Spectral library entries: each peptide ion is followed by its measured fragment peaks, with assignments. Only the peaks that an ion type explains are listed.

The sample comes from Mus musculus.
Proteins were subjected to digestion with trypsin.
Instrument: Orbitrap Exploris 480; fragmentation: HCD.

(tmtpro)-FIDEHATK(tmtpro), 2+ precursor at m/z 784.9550
<pre>
(110.072) 17 <Imm-H>
(305.215) 46 <whole tag>
(424.289) 37 <a(1)>
(451.321) 68 <y(1)>
(452.284) 75 <b(1)>
(537.374) 9 <a(2)>
(552.370) 64 <y(2)>
(565.369) 27 <b(2)>
(623.408) 63 <y(3)>
(680.397) 100 <b(3)>
(760.468) 46 <y(4)>
(781.445) 19 <a(4)>
(809.441) 72 <b(4)>
(871.499) 17 <y(5)-H2O>
(889.511) 37 <y(5)>
(918.505) 36 <a(5)>
(946.500) 68 <b(5)>
(1004.538) 21 <y(6)>
(1017.537) 33 <b(6)>
(1117.623) 20 <y(7)>
(1118.578) 13 <b(7)>
</pre>
Estimated confidence: 99%

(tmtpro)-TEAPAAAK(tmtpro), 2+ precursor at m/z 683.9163
<pre>
(240.135) 4 <int(APA)>
(305.215) 20 <whole tag>
(378.268) 4 <a(1)>
(381.247) 4 <y(5)^2>
(406.263) 28 <b(1)>
(451.321) 33 <y(1)>
(507.311) 12 <a(2)>
(522.359) 27 <y(2)>
(535.307) 61 <b(2)>
(578.350) 17 <a(3)>
(593.396) 21 <y(3)>
(606.344) 78 <b(3)>
(664.435) 4 <y(4)>
(746.439) 6 <a(5)>
(761.488) 100 <y(5)>
(774.435) 23 <b(5)>
(832.525) 27 <y(6)>
(845.474) 36 <b(6)>
(916.510) 22 <b(7)>
(961.568) 13 <y(7)>
</pre>
Estimated confidence: 99%